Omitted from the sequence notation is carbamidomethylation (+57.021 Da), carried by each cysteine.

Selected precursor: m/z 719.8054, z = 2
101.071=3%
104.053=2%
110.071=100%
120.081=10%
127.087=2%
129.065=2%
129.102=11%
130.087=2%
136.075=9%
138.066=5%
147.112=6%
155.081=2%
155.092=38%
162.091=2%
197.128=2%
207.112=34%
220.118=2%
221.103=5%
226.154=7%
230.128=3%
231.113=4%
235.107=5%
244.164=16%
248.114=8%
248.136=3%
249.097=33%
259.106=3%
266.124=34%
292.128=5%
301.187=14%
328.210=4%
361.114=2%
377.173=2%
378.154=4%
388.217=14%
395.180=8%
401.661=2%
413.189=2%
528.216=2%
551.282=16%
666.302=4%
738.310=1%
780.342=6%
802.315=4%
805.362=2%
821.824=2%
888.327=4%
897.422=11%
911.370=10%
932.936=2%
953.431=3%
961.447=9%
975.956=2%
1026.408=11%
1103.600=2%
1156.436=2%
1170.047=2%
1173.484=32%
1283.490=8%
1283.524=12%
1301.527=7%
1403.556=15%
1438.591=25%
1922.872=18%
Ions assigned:
m/z 147.112: y1
m/z 244.164: y2
m/z 301.187: y3
m/z 388.217: y4
m/z 551.282: y5
m/z 666.302: y6
m/z 780.342: y7
m/z 911.370: y8
m/z 1026.408: y9
m/z 1173.484: y10
m/z 1301.527: y11
m/z 266.124: b2
m/z 413.189: b3
m/z 528.216: b4
m/z 888.327: b7
m/z 129.102: y1-18
m/z 130.087: y1-17
m/z 226.154: y2-18
m/z 1156.436: y10-17
m/z 1283.524: y11-18
m/z 248.114: b2-18
m/z 249.097: b2-17
m/z 395.180: b3-18
m/z 378.154: b6-18^2
m/z 1438.591: p
m/z 127.087: internal GP-28
m/z 155.081: internal GP
m/z 361.114: internal DMN
m/z 101.071: immonium Q
m/z 104.053: immonium M
m/z 110.071: immonium H
m/z 120.081: immonium F
m/z 136.075: immonium Y
What it could be:
1) HQFDMNDYSGPK (prob. 0.99)
PTMs: none
Calculated mass: 1437.5983 Da
Precursor error: -1.4 ppm
Bonds covered: 11 of 11
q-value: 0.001
Source protein: Rab family GTPase (DASC09_030390, A0AAV5QMN9)
Residues whose order the peaks leave open: none

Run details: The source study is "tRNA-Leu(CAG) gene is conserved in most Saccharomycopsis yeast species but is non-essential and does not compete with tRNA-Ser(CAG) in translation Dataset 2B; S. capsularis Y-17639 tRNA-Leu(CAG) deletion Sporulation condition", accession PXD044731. Origin (species): Saccharomycopsis capsularis. Sample conditions: strain: NRRL Y-17639; genotype: tRNA-Leu(CAG) deletion; material: cells; treatment: sporulation condition; medium: YM agar; time: 24 days at 25 °C. Proteolysis was carried out with trypsin. Which instrument? Q Exactive. The peak lists were processed by MaxQuant, which moves fragments of known charge to their 1+ m/z.